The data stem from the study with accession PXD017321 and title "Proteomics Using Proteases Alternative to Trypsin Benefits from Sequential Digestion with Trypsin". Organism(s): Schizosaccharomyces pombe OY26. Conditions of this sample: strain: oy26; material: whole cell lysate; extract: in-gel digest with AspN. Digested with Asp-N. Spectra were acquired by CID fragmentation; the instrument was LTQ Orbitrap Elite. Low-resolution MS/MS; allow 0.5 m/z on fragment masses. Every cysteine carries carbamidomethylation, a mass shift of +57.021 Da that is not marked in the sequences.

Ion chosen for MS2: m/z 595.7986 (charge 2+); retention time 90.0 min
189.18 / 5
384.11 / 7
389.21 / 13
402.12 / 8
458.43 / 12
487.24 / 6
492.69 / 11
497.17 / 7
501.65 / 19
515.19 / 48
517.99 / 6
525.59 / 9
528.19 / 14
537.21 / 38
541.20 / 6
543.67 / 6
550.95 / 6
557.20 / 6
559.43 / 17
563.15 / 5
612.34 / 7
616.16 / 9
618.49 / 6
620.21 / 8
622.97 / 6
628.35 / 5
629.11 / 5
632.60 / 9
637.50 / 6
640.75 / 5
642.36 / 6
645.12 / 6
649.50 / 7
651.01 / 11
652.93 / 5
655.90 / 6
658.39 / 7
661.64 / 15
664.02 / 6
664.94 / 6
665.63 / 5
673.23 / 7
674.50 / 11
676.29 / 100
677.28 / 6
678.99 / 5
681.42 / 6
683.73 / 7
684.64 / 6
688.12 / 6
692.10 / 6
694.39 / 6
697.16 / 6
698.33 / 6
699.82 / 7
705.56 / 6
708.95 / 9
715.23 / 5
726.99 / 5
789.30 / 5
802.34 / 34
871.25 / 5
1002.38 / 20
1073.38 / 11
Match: DQSAITGESLAV (99%)
Elemental formula: C49H83N13O21 | Calculated mass: 1189.5826 Da | Intensity explained: 44%
Marked peaks:
- 189.18: y2+
- 384.11: b4-H2O+
- 389.21: y4+
- 402.12: b4+
- 487.24: a5+
- 497.17: b5-H2O+
- 515.19: b5+
- 557.20: y6-H2O+
- 616.16: b6+
- 673.23: b7+
- 676.29: y7+
- 677.28: y7+ 13C
- 789.30: y8+
- 802.34: b8+
- 871.25: b9-H2O+
- 1002.38: b10+
- 1073.38: b11+